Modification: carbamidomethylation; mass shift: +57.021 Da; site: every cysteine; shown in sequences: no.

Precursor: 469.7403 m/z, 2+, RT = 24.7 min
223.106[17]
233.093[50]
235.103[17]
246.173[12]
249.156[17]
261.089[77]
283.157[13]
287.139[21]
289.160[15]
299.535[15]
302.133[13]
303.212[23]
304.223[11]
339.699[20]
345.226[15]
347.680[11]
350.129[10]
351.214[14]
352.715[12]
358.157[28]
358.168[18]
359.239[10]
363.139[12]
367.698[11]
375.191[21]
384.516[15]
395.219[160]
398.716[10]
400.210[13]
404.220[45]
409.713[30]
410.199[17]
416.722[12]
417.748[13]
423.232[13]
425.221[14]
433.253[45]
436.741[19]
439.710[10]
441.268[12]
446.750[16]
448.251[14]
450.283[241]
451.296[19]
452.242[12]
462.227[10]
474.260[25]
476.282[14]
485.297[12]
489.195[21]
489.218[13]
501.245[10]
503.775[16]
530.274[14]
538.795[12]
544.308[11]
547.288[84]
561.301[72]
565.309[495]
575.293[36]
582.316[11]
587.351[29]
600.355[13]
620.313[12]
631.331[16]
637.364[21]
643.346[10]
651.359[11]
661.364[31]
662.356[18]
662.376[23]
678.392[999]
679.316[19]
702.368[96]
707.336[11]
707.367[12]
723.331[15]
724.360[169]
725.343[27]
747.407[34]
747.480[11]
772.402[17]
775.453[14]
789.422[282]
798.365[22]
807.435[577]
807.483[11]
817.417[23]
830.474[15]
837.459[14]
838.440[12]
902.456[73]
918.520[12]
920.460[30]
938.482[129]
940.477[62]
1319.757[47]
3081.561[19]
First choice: MELDFKR
Probability: 0.99
Next best: -
Molecular formula: C41H67N11O12S
Calculated monoisotopic mass: 937.4691 Da
Mass error: -3.3 ppm
Explained intensity: 62%
Cleavages seen: 5 of 6
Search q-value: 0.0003
Neutral mass: 937.466 Da
Residues the ladder does not order: K6-R7
Explained peaks: a(2) = 233.093; b(2) = 261.089; y(4)++ = 283.157; y(2) = 303.212; y(5)++ = 339.699; int(ELD) = 358.157; y(6)-H2O++ = 395.219; y(6)++ = 404.220; y(3)-NH3 = 433.253; y(3) = 450.283; b(4) = 489.195; y(4) = 565.309; y(5)-NH3 = 661.364; y(5) = 678.392; y(6)-H2O = 789.422; y(6) = 807.435

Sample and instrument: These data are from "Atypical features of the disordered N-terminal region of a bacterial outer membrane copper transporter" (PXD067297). This one is from Caulobacter vibrioides NA1000. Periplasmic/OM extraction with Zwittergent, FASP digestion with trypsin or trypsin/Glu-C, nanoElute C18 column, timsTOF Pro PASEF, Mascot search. Recorded for this sample: strain: NA1000; medium: PYE. Peptides were generated by digestion with trypsin. Instrument: timsTOF Pro.